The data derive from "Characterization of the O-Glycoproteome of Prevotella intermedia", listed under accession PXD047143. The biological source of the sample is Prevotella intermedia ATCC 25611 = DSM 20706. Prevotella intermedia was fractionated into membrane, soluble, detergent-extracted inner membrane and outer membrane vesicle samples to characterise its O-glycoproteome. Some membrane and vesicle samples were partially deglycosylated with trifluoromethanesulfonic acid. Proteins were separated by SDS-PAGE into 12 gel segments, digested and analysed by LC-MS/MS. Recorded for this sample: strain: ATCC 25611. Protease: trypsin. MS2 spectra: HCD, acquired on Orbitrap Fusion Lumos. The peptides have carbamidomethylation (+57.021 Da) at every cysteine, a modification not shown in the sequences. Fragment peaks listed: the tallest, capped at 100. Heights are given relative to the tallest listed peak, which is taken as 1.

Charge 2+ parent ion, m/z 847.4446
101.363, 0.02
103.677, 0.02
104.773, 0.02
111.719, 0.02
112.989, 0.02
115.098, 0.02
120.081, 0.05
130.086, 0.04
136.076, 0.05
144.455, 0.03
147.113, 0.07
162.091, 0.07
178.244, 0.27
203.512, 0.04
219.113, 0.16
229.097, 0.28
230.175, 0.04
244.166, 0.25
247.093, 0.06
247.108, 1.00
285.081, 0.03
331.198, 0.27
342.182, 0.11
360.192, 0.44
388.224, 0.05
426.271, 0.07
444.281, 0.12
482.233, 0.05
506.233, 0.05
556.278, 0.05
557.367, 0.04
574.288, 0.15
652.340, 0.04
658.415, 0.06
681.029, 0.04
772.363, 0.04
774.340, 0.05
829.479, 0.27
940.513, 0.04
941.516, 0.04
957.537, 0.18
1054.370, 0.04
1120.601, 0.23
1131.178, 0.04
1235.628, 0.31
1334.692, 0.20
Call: (ac)-FGIVDYQGNTILSPK
Match confidence: 80%
Assignments:
y1: 147.11
y2: 244.17
y3: 331.20
y4: 444.28
y5: 557.37
y6: 658.42
y8: 829.48
y9: 957.54
y10: 1120.60
y11: 1235.63
y12: 1334.69
b2: 247.11
b3: 360.19
b5: 574.29
y1-NH3: 130.09
y4-H2O: 426.27
y9-NH3: 940.51
b2-H2O: 229.10
b3-H2O: 342.18
b5-H2O: 556.28
a1: 162.09
a2: 219.11
imm F: 120.08
imm Y: 136.08
y9-NH3+i: 941.52